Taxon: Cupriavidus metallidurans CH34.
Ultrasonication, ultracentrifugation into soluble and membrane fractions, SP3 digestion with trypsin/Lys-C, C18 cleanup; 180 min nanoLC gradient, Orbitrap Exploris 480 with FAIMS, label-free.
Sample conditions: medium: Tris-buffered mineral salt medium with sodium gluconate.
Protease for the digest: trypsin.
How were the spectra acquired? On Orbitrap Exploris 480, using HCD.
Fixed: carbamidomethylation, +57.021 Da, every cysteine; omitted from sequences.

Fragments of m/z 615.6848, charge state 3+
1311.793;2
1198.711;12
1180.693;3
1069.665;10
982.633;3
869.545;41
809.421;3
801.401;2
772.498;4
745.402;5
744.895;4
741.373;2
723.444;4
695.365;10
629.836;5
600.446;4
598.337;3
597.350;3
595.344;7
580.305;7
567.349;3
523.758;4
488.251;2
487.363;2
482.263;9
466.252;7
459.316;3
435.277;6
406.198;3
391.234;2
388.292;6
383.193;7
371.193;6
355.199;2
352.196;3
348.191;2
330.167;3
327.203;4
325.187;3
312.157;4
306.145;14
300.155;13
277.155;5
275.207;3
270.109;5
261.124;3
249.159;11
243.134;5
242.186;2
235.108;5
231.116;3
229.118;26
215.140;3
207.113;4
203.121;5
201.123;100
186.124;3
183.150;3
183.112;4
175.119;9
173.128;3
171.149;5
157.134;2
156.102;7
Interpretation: DIAAYIESLPGDLVLKK, 0.99
Mods: none
Precursor mass error: +1.7 ppm
Share of listed intensity explained: 72%
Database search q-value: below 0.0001
Protein's organism: Cupriavidus metallidurans
Neutral mass: 1844.033 Da
Residues whose order the peaks leave open: D1-I2, G11-D12
Fragment assignments: a_2 at 201.123, y_8 at 869.545, b_2 at 229.118, AAY internal at 306.145, b_3 at 300.155, y_11 at 1198.711, YI-CO internal at 249.159, y_10 at 1069.665, PGDLV internal at 482.263, LPGD internal at 383.193, PGDLVL internal at 595.344, y_3 at 388.292, b_4 at 371.193, y_8++ at 435.277, YI internal at 277.155, AY internal at 235.108, PGD internal at 270.109, IE internal at 243.134, IES-H2O internal at 312.157, AY-CO internal at 207.113, y_5 at 600.446, y_7 at 772.498, y_9 at 982.633, IE-CO internal at 215.140, y_2 at 275.207, IES internal at 330.167, YIE internal at 406.198, y_11-H2O at 1180.693, y_12 at 1311.793, y_4 at 487.363, LK internal at 242.186, AYI internal at 348.191, SLPG internal at 355.199